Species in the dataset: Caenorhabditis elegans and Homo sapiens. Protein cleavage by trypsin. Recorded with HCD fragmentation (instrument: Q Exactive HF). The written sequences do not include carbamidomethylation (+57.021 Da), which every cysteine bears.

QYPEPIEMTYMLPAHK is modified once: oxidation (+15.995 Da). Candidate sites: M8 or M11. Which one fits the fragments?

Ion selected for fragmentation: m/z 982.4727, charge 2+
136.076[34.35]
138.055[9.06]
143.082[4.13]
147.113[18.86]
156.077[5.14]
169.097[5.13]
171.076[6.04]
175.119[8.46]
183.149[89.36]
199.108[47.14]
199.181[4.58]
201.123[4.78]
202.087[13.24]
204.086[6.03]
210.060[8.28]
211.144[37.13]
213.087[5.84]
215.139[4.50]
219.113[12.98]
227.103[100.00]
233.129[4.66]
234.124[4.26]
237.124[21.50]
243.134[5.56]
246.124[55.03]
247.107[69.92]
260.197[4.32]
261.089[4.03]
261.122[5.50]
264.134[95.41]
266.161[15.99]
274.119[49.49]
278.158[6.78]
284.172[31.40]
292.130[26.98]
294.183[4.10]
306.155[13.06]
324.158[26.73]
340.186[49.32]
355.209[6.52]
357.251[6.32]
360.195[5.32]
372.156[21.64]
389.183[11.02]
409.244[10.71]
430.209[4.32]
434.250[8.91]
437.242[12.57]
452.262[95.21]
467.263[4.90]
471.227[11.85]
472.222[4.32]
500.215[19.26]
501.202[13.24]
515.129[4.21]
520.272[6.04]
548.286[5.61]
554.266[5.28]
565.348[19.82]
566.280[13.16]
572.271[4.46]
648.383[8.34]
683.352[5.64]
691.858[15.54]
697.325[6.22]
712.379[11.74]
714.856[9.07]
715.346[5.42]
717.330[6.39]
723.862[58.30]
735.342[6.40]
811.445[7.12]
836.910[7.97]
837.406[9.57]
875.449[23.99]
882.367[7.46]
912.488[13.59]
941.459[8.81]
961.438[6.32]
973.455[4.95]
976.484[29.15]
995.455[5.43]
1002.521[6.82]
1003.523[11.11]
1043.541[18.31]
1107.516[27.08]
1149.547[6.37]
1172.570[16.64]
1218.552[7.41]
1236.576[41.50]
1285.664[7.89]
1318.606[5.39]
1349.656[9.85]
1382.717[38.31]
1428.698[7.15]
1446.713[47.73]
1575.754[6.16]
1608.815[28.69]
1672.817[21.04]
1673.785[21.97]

There is a fit between y6 at 712.379, y7 at 875.449 and y8 at 976.484 and M11, and none between y6 at 712.379, y7 at 875.449 and y8 at 976.484 and M8. The modification resides on M11; written in full, QYPEPIEMTYM[+15.9949]LPAHK.

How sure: secure, 99%
Fragment matches:
mz,ion
136.076,Y immonium
147.113,y1
169.097,PA internal
183.149,PI-CO internal
199.108,PE-CO internal
211.144,PI internal
215.139,IE-CO internal
227.103,PE internal
233.129,YP-CO internal
243.134,IE internal
261.089,EM internal
261.122,YP internal
264.134,a2
266.161,y2-H2O
274.119,b2-H2O
284.172,y2
292.130,b2
306.155,PAH internal
324.158,PEP internal
340.186,EPI internal
355.209,y3
372.156,b3-NH3
389.183,b3
434.250,y4-H2O
437.242,PEPI internal
452.262,y4
471.227,PIEM internal
500.215,b4-H2O
501.202,b4-NH3
554.266,y9^2+
565.348,y5
566.280,PEPIE internal
572.271,PIEMT internal
648.383,y6-CH4SO
691.858,y12-CH4SO^2+
697.325,PEPIEM internal
712.379,y6
714.856,y12-H2O^2+
715.346,y12-NH3^2+
723.862,y12^2+
735.342,PIEMTY internal
811.445,y7-CH4SO
836.910,y14^2+
837.406,y14^2+ isotope
875.449,y7
912.488,y8-CH4SO
973.455,precursor-H2O^2+
976.484,y8
1043.541,y9-CH4SO
1107.516,y9
1172.570,y10-CH4SO
1218.552,y10-H2O
1236.576,y10
1285.664,y11-CH4SO
1349.656,y11
1382.717,y12-CH4SO
1428.698,y12-H2O
1446.713,y12
1575.754,y13
1608.815,y14-CH4SO
1672.817,y14